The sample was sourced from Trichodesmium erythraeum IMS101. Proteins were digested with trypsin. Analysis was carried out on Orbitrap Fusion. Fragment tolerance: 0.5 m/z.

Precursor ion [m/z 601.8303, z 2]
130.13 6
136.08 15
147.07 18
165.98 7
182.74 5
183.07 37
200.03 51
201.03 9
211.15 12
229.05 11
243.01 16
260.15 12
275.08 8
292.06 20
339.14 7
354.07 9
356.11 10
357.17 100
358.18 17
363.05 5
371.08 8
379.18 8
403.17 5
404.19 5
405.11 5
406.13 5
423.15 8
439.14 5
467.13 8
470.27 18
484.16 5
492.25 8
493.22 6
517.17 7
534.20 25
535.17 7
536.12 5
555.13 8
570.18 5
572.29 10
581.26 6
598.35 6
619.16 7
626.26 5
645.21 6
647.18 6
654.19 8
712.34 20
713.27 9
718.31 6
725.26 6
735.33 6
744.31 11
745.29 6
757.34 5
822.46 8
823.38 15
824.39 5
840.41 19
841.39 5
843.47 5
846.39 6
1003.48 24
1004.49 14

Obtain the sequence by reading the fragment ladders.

Precursor at m/z 601.8303 and 2+, hence neutral mass 1201.646 Da.

For the y series, read from the C-terminus and start from water plus a proton (19.018):
y1 147.07: +128.05 = K/Q
y2 260.15: +113.08 = L/I
y3 357.17: +97.02 = P
y4 470.27: +113.10 = L/I
y5 598.35: +128.08 = K/Q
y6 712.34: +113.99 = N
y7 840.41: +128.07 = K/Q
y8 1003.48: +163.07 = Y
MH+ - last y ion: 199.17 = tentatively A + K/Q, order unknown

b series (read from the N-terminus; start 1.007, a proton):
b2 200.03: +199.02 = tentatively A + K/Q, order unknown
b3 363.05: +163.02 = Y
b(n) 846.39: +483.34 = a gap (residues unknown)
Remainder from the last b ion to MH+ minus water: 338.25 = a gap (residues unknown)

Sequence with mass gaps: <199.02>Y(K/Q)N(K/Q)LPL(K/Q). L = Leu or Ile.

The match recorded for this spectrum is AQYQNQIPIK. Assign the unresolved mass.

199.02: AQ, 199.096 by calculation
Whole peptide: calculated 1201.646 Da, measured 1201.646.

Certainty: secure
Peak assignments:
357.17,y3+
200.03,b2+
183.07,b2-NH3+
1003.48,y8+
712.34,y6+
840.41,y7+
147.07,y1+
470.27,y4+
358.18,y3+ isotope
243.01,y2-NH3+
823.38,y7-NH3+
136.08,immonium Y
1004.49,y8+ isotope
260.15,y2+
713.27,y6+ isotope
822.46,y7-H2O+
339.14,y3-H2O+
598.35,y5+
581.26,y5-NH3+
846.39,b7+
363.05,b3+
824.39,y7-NH3+ isotope
841.39,y7+ isotope